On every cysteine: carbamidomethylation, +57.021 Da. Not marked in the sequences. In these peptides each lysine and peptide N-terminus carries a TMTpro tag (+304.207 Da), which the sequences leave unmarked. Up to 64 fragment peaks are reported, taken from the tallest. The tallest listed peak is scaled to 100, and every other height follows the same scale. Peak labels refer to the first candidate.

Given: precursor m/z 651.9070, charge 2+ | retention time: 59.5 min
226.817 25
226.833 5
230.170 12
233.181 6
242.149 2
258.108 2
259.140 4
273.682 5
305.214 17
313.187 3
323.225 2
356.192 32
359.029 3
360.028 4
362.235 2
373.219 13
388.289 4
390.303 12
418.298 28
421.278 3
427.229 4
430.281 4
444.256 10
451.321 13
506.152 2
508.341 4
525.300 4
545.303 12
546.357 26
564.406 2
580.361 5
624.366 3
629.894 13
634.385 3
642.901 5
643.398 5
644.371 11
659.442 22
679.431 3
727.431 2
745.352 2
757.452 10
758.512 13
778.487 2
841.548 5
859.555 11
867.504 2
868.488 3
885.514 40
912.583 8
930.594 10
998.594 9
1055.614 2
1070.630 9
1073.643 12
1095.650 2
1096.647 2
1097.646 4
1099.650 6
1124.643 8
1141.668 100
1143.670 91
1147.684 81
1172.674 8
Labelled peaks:
* 373.219 = y3
* 444.256 = y4
* 545.303 = y5
* 644.371 = y6
* 757.452 = y7
* 885.514 = y8
* 418.298 = b1
* 546.357 = b2
* 659.442 = b3
* 758.512 = b4
* 859.555 = b5
* 930.594 = b6
* 259.140 = y2-NH3
* 356.192 = y3-NH3
* 427.229 = y4-NH3
* 867.504 = y8-H2O
* 868.488 = y8-NH3
* 841.548 = b5-H2O
* 912.583 = b6-H2O
* 390.303 = a1
* 642.901 = prec-H2O++
* 643.398 = prec-NH3++
* 305.214 = intact tag
Proposed peptide: IQIVTAPTR (confidence 99%)
Elemental formula: C52[13C]7H104N14[15N]2O16
Mass error: +0.2 ppm
Share of listed intensity explained: 39%
Precursor neutral mass: 1301.799 Da

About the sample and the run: The sample under study is from Bdellovibrio bacteriovorus HD100. Recorded for this sample: strain: HD100 and K-12 MG1655; material: cell pellet; genotype: wild type; medium: Ca/HEPES buffer. Peptides were produced with trypsin as the protease. Instrument of acquisition: Orbitrap Fusion Lumos.